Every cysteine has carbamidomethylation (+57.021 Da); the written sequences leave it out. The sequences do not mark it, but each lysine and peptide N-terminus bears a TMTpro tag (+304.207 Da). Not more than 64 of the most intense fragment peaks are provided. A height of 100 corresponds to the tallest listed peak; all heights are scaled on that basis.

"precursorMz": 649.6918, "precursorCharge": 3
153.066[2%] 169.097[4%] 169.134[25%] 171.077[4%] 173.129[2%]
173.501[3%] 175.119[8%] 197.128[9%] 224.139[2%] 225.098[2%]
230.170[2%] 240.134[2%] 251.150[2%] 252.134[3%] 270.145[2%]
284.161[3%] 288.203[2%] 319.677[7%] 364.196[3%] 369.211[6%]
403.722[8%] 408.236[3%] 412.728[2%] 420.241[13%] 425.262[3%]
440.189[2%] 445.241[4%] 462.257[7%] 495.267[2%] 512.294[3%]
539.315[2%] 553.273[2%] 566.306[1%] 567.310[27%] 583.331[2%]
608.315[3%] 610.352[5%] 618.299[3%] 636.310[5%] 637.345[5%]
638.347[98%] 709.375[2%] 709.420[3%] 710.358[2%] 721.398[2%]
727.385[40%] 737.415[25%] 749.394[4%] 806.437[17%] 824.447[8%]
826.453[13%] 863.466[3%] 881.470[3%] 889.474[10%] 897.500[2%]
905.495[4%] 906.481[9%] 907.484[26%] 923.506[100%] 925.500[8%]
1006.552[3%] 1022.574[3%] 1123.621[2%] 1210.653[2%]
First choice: DFAVSTVPVSGASHLR
Certainty: near certain, 99%
Other candidates: none
Mods: only the fixed ones | Chemical formula: C80[13C]7H140N22[15N]2O26 | Calculated mass: 1946.0546 Da | Error: -0.5 ppm | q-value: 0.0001 | Protein: Putative hydrolase DDAH2 (Ddah2, Q6MG60) | Location: 158-173 | Species: Rattus norvegicus | Measured neutral mass: 1946.054 Da
Fragment ions:
169.134 int(VP-CO)
175.119 y1
197.128 int(VP)
225.098 int(SH)
251.150 int(HL)
284.161 int(PVS)
288.203 y2
364.196 y7 2+
408.236 y3-NH3
420.241 b1
425.262 y3
462.257 y9 2+
495.267 y4-NH3
512.294 y4
539.315 a2
566.306 y5-NH3
567.310 b2
583.331 y5
610.352 a3
638.347 b3
709.375 y7-H2O
709.420 a4
710.358 y7-NH3
727.385 y7
737.415 b4
806.437 b5-H2O
824.447 b5
826.453 y8
897.500 a6
905.495 y9-H2O
906.481 y9-NH3
907.484 b6-H2O
923.506 y9
925.500 b6
1006.552 b7-H2O
1022.574 y10
1123.621 y11
1210.653 y12

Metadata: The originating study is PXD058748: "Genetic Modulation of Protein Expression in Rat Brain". The analysed material came from Rattus norvegicus. Conditions of this sample: material: whole brain. Digestion of the proteins employed trypsin. Mass spectrometer Orbitrap Fusion, fragmentation HCD.